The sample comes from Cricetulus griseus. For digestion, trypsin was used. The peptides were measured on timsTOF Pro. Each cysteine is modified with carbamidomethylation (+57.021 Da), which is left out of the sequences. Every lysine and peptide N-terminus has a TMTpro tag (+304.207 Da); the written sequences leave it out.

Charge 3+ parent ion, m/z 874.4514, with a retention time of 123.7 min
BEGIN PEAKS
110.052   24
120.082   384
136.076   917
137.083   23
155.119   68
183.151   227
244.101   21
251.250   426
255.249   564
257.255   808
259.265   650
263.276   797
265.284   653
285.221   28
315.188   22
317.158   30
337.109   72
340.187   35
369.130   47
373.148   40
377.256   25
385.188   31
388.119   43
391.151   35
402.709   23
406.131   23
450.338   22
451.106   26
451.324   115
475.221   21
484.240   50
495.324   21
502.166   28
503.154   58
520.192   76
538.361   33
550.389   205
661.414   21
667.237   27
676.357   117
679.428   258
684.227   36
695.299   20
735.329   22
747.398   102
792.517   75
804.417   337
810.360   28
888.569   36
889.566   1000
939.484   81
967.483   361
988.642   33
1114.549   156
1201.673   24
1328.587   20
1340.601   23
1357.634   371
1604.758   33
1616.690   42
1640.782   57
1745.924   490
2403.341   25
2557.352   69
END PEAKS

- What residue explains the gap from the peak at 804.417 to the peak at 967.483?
  The peaks are 163.066 apart, matching tyrosine (Y) with residue mass 163.063.

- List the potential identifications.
  AANDAGYFNEEM[Oxidation]VPIEVK
Confidence: 99%

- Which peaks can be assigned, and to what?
  120.082 immonium F, 136.076 immonium Y, 340.187 internal PIE, 388.119 internal EEM[Oxidation]-H2O, 406.131 internal EEM[Oxidation], 451.324 y1, 550.389 y2, 661.414 y3-H2O, 676.357 b4, 679.428 y3, 747.398 b5, 792.517 y4, 804.417 b6, 889.566 y5, 939.484 a7, 967.483 b7, 988.642 y6, 1114.549 b8, 1340.601 b10-NH3, 1357.634 b10, 1616.690 b12-NH3

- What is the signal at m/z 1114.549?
  At m/z 1114.549: b8, corresponding to the first 8 residues (AANDAGYF), charge 1+.